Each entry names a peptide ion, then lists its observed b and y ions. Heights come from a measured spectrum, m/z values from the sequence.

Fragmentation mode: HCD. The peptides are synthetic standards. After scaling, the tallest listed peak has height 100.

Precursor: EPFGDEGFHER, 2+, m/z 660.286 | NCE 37
175.119 100 <y1>
227.103 8 <b2>
304.162 32 <y2>
323.159 6 <y5^2+>
441.220 39 <y3>
588.289 21 <y4>
645.310 78 <y5>
774.353 77 <y6>
889.380 30 <y7>
946.401 88 <y8>
1093.470 64 <y9>

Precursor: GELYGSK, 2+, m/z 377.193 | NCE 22
147.113 3 <y1>
187.071 46 <b2>
227.618 2 <y4^2+>
234.145 3 <y2>
284.160 8 <y5^2+>
291.166 24 <y3>
300.155 10 <b3>
348.682 1 <y6^2+>
454.230 50 <y4>
567.314 100 <y5>

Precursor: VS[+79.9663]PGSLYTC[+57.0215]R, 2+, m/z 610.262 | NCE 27
175.119 8 <y1>
267.074 22 <b2>
335.150 4 <y2>
436.197 24 <y3>
477.229 100 <y8^2+>
599.261 68 <y4>
712.345 37 <y5>
799.377 28 <y6>
856.398 53 <y7>
953.451 50 <y8>
1120.449 3 <y9>

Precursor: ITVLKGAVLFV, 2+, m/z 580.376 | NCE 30
118.086 24 <y1>
215.139 29 <b2>
265.155 100 <y2>
314.207 9 <b3>
342.226 3 <b7^2+>
378.239 3 <y3>
391.760 3 <b8^2+>
427.292 9 <b4>
448.302 4 <b9^2+>
555.386 7 <b5>
612.408 3 <b6>
683.445 13 <b7>
733.461 8 <y7>
782.513 61 <b8>
846.545 11 <y8>
895.598 96 <b9>
945.613 19 <y9>
1042.666 11 <b10>
1046.661 6 <y10>

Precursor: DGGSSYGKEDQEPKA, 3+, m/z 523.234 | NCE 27
173.056 37 <b2>
218.150 4 <y2>
230.077 14 <b3>
315.203 38 <y3>
317.109 8 <b4>
344.169 2 <y6^2+>
404.141 2 <b5>
444.245 5 <y4>
472.738 3 <y8^2+>
498.699 4 <b10^2+>
501.249 50 <y9^2+>
562.728 4 <b11^2+>
567.205 2 <b6>
572.304 10 <y5>
582.780 60 <y10^2+>
626.296 86 <y11^2+>
669.812 45 <y12^2+>
687.331 9 <y6>
698.323 100 <y13^2+>
726.834 54 <y14^2+>
816.373 10 <y7>
881.364 2 <b9>
996.391 1 <b10>
1001.490 4 <y9>

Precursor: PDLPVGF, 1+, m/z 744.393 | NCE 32
166.086 7 <y1>
213.087 60 <b2>
223.108 8 <y2>
322.176 12 <y3>
326.171 46 <b3>
419.229 100 <y4>
423.224 24 <b4>
522.292 7 <b5>
532.313 12 <y5>

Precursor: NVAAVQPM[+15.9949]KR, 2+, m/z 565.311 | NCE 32
175.119 7 <y1>
214.119 85 <b2>
285.156 57 <b3>
356.193 46 <b4>
387.718 6 <y6^2+>
423.237 15 <y7^2+>
455.261 11 <b5>
458.755 57 <y8^2+>
508.289 7 <y9^2+>
547.302 49 <y4>
583.320 4 <b6>
675.361 44 <y5>
774.429 42 <y6>
845.466 55 <y7>
916.503 100 <y8>

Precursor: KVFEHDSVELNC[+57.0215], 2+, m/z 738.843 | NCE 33
179.048 100 <y1>
228.171 4 <b2>
293.091 73 <y2>
375.239 3 <b3>
378.687 4 <b6^2+>
406.175 9 <y3>
422.203 16 <b7^2+>
471.738 12 <b8^2+>
504.282 4 <b4>
535.218 2 <y4>
536.259 46 <b9^2+>
592.801 14 <b10^2+>
641.341 15 <b5>
649.822 6 <b11^2+>
721.319 2 <y6>
756.367 14 <b6>
843.400 11 <b7>
942.468 20 <b8>
973.404 2 <y8>
1071.510 35 <b9>
1184.595 15 <b10>
1249.515 1 <y10>
1298.638 6 <b11>

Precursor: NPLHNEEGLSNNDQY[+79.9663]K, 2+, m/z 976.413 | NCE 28
212.103 20 <b2>
325.187 47 <b3>
390.142 73 <y2>
462.246 56 <b4>
518.201 24 <y3>
633.228 20 <y4>
705.331 16 <b6>
747.271 16 <y5>
814.323 100 <y13^2+>
834.374 16 <b7>
870.865 50 <y14^2+>
891.396 16 <b8>
919.391 81 <y15^2+>
948.346 61 <y7>
1004.480 15 <b9>
1118.451 57 <y9>
1490.579 52 <y12>
1627.638 26 <y13>